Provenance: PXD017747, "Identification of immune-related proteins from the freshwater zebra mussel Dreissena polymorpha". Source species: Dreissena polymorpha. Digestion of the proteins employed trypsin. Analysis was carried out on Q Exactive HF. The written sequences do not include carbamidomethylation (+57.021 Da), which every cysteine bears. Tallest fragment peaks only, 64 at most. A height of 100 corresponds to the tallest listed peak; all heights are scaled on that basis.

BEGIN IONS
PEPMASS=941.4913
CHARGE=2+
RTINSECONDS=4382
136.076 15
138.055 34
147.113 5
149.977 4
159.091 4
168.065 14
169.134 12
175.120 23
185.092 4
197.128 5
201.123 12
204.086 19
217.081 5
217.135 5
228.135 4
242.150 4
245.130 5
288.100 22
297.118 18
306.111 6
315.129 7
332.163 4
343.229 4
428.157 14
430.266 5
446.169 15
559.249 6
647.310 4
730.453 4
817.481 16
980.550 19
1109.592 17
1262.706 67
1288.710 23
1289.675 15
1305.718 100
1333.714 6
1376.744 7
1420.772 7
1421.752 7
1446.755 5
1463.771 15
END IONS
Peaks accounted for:
y1	175.12
y6	730.45
y7	817.48
y8	980.55
y9	1109.59
y11	1305.72
y12	1376.74
y13	1463.77
b3	306.11
y13-NH3	1446.76
b3-H2O	288.10
b6-H2O	559.25
internal PV-CO	169.13
internal PV	197.13
internal LS	201.12
internal ML-CO	217.14
internal ML	245.13
internal SML	332.16
imm Y	136.08
Proposed peptides:
1) SSMLSAPVEYSGITK[+43.0058]LR (85%)
PTMs: carbamylation on K15
Monoisotopic mass: 1880.9666 Da
Error: +0.8 ppm
Explained intensity: 51%
Backbone bonds with an ion: 9 of 16
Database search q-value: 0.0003
Protein's organism: Dreissena polymorpha
Residues the ladder does not order: S1-M3, P7-V8, G12-L16